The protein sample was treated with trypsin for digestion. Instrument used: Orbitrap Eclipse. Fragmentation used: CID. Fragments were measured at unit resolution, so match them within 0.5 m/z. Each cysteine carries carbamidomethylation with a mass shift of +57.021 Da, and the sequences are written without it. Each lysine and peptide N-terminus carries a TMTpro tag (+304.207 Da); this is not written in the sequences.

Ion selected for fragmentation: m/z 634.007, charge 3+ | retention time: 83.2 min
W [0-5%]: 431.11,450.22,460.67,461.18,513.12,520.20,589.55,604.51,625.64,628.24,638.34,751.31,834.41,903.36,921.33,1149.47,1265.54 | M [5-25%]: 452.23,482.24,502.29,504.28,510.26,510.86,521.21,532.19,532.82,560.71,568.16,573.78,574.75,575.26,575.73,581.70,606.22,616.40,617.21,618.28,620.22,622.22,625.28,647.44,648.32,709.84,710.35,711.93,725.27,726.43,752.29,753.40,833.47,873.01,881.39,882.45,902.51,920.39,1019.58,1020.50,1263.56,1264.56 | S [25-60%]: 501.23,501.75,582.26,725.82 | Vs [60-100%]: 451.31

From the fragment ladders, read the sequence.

The precursor, m/z 634.007 with charge state 3+, has neutral mass 1898.999 Da.

y series, read from the C-terminus, starting from water plus a proton (19.018):
y1 451.31: +432.29 = K(+304.21)
y3 752.29: +300.98 = a gap, perhaps D + W
y4 881.39: +129.10 = E
From the end of the y ladder to the whole peptide (MH+): 1018.62 = an unresolved gap

b series, read from the N-terminus, starting from a proton (1.007):
b? 647.44: +646.43 = a gap, perhaps R + W, after taking off the terminal +304.21
b? 833.47: +186.03 = W
b? 920.39: +86.92 = S
b? 1019.58: +99.19 = V
b? 1263.56: +243.98 = a gap, perhaps D + E, or F + P, or L/I + M, or M(+15.99) + P
Whole peptide (MH+, less water) minus the last b ion: 618.44 = a gap, perhaps K(+304.21) + W

Across the two ladders, b 1263.56 to the complement of y 752.29: 114.84 = D
Across the two ladders, b 1263.56 to the complement of y 451.31: 186.14 = W

The steps fix <gap 646.43>WSVEDWK, where a mass stands for residues that they leave open.

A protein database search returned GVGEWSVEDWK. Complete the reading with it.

646.43 Da is (+304.21)-GVGE, whose residues add up to 646.361.
Peptide mass: 1899.002 Da (calculated).

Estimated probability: 99%
Fragment annotation:
- 451.31: y1
- 452.23: y1 13C
- 460.67: b6 2+
- 501.75: b7-H2O 2+
- 510.26: b7 2+
- 574.75: b8 2+
- 647.44: b4
- 725.82: b10 2+
- 752.29: y3
- 753.40: y3 13C
- 833.47: b5
- 834.41: b5 13C
- 881.39: y4
- 920.39: b6
- 921.33: b6 13C
- 1019.58: b7
- 1263.56: b9